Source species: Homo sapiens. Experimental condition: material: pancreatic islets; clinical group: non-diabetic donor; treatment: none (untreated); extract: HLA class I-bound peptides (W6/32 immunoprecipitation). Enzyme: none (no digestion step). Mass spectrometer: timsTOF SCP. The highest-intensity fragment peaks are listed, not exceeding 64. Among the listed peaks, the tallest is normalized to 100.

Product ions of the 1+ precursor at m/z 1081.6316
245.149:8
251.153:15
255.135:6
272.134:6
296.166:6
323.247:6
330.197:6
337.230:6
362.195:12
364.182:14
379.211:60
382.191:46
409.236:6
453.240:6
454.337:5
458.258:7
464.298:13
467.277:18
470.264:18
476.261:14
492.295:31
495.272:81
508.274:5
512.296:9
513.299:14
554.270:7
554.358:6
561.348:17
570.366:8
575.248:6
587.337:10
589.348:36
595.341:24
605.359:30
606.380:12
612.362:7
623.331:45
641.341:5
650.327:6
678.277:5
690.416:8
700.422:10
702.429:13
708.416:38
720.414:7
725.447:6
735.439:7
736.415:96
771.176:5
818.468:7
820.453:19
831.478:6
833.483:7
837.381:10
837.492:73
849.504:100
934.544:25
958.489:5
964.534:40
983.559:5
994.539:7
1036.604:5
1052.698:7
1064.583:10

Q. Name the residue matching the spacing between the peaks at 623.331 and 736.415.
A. The separation is 113.084, consistent with leucine or isoleucine (L/I) at residue mass 113.084.

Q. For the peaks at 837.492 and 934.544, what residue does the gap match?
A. Gap of 97.052 observed, consistent with residue mass 97.053 for proline (P).

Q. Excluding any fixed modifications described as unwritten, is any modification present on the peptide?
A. None to report.

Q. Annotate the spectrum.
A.
* 587.337 = y(5)
* 700.422 = y(6) +L
* 837.492 = y(7) +H
* 934.544 = y(8) +P
* 382.191 = b(3) +FPH
* 495.272 = b(4) +L
* 623.331 = b(5) +Q
* 736.415 = b(6) +L
* 849.504 = b(7) +L
* 964.534 = b(8) +D
* 820.453 = y(7)-NH3
* 831.478 = b(7)-H2O
* 467.277 = a(4)
* 595.341 = a(5)
* 708.416 = a(6)
* 1064.583 = precursor-NH3
* 251.153 = int. HL
* 379.211 = int. HLQ
* 470.264 = int. QLLD
* 476.261 = int. PHLQ
* 492.295 = int. HLQL
* 589.348 = int. PHLQL
* 702.429 = int. PHLQLL

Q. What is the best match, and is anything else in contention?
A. {"FPHLQLLDV": "probable, 90%"}

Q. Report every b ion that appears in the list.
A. b3, b4, b5, b6, b7 and b8.